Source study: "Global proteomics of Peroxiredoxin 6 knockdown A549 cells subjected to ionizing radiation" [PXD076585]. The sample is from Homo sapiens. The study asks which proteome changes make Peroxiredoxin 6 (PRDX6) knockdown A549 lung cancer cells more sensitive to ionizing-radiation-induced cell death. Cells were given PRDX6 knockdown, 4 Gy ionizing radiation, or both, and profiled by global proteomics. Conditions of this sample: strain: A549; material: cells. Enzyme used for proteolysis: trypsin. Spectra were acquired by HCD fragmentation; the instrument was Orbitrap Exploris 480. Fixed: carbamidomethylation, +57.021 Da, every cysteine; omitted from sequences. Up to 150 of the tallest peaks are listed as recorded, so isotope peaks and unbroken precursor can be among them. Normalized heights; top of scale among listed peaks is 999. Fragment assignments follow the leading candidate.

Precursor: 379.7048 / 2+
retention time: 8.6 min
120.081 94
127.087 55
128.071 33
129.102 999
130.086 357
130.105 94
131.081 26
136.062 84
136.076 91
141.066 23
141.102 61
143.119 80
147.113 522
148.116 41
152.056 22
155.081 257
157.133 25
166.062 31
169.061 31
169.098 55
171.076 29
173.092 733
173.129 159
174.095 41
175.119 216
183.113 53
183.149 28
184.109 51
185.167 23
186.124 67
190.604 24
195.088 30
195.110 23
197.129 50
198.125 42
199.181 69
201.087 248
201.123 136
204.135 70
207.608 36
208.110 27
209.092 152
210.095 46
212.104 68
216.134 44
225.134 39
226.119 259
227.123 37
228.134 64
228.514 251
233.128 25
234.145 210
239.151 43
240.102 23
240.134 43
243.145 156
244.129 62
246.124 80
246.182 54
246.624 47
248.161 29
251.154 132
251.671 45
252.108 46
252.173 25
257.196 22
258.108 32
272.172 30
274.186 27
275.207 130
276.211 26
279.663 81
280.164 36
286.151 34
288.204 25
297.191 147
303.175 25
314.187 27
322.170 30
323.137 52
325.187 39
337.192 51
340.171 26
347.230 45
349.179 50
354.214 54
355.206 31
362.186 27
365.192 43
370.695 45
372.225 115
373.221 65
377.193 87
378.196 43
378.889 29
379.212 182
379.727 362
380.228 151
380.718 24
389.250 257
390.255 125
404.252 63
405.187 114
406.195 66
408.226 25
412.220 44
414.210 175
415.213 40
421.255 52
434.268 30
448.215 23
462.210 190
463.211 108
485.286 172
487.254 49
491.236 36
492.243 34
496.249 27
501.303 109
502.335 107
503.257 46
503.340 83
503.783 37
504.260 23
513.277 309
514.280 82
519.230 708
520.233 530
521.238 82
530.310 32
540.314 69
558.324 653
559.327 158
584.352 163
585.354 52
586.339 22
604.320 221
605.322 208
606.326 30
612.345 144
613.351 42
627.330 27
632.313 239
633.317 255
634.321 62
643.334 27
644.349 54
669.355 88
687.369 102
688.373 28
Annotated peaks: 147.113 [y1] | 234.145 [y2] | 347.230 [y3] | 404.252 [y4] | 501.303 [y5] | 251.154 [y5++] | 558.324 [y6] | 279.663 [y6++] | 687.369 [y7] | 201.087 [b2] | 258.108 [b3] | 129.102 [y1-H2O] | 130.086 [y1-NH3] | 216.134 [y2-H2O] | 540.314 [y6-H2O] | 669.355 [y7-H2O] | 173.092 [a2] | 370.695 [prec-H2O++] | 212.104 [int(GPG)] | 325.187 [int(GPGL)] | 130.105 [y1-H2O isotope] | 148.116 [y1 isotope] | 174.095 [a2 isotope] | 280.164 [y6++ isotope] | 559.327 [y6 isotope] | 688.373 [y7 isotope]
Plausible peptides: {"AEGPGLSK": "99%"}
Error: -2.6 ppm
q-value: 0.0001
Species: Homo sapiens
Order not shown by the fragments: none